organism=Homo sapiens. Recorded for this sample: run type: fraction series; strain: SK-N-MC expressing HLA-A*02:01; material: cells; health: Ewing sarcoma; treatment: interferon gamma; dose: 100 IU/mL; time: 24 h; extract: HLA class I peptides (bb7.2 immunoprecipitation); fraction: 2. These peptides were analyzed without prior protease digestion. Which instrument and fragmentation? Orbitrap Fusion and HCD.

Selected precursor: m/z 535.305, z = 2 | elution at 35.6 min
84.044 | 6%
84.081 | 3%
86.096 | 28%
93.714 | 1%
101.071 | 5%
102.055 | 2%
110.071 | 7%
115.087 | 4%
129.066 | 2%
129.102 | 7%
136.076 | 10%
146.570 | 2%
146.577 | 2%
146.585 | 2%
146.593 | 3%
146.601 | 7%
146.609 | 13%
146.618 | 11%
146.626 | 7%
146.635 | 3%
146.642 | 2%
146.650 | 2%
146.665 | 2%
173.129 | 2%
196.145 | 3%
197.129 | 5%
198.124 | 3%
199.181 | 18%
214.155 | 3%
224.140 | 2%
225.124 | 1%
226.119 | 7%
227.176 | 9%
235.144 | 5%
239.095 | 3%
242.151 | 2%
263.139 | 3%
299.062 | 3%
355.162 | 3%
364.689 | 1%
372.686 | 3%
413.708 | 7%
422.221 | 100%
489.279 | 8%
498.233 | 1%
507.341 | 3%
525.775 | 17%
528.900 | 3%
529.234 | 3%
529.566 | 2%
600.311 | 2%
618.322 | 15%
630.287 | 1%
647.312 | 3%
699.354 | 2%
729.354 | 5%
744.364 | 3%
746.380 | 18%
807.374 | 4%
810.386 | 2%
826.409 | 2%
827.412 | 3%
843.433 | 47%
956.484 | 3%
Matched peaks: 489.28 [y4], 618.32 [y5], 746.38 [y6], 843.43 [y7], 422.22 [y7 2+], 227.18 [b2], 600.31 [y5-H2O], 729.35 [y6-NH3], 364.69 [y6-H2O 2+], 826.41 [y7-NH3], 413.71 [y7-NH3 2+], 199.18 [a2], 198.12 [internal PQ-CO], 226.12 [internal PQ], 355.16 [internal PQE], 84.04 [imm. E-H2O], 86.10 [imm. L/I], 101.07 [imm. Q], 102.06 [imm. E]
Putative IDs:
1. LLPQEQRSV [85%]
2. LLPQENRLS [15%]
More than one peptide fits the precursor and some of the fragments.
PTMs: none
Formula: C46H80N14O15
Explained intensity: 62%
Backbone bonds with an ion: 4 of 8
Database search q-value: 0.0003
From protein: Calcium and integrin-binding protein 1 (CIB1, Q99828)
Species: Homo sapiens
Residues whose order the peaks leave open: Q6-V9